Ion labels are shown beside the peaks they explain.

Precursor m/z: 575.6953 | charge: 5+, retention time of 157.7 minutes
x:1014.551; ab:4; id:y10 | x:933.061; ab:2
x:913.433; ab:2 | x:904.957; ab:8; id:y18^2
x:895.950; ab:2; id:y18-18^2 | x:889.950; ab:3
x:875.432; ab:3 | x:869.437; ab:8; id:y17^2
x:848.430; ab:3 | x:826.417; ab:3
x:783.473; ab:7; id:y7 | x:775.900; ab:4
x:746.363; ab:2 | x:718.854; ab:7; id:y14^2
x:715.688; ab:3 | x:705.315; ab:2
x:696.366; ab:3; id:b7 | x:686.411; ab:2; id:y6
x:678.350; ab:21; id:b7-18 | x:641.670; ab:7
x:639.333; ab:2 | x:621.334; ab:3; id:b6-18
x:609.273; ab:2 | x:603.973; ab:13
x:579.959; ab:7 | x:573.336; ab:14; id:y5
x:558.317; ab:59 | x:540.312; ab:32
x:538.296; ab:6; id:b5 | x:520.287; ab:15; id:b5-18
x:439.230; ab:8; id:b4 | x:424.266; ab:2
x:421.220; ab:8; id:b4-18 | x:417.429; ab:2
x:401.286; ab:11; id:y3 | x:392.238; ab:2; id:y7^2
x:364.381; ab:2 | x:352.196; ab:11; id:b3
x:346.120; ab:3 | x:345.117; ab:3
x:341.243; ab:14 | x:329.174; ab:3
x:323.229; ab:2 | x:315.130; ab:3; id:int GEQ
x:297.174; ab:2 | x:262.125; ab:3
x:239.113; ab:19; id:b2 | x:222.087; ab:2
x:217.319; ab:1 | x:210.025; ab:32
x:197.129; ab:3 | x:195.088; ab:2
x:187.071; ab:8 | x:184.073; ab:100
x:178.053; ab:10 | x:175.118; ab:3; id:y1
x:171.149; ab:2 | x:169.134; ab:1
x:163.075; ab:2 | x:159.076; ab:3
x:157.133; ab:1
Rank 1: THISVTGEQLASTIEAAISGSPLGDLLR and a calcium ion in place of two protons (+37.947 Da), position not fixed by the fragments
Conf.: 90%
Other possibilities: none close
Organism: Salmo salar
Neutral mass: 2873.440 Da

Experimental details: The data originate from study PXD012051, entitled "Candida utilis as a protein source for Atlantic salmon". The biological source of the sample is Salmo salar. Sample details: material: blood plasma. The digest was prepared with trypsin. Instrument | Q Exactive.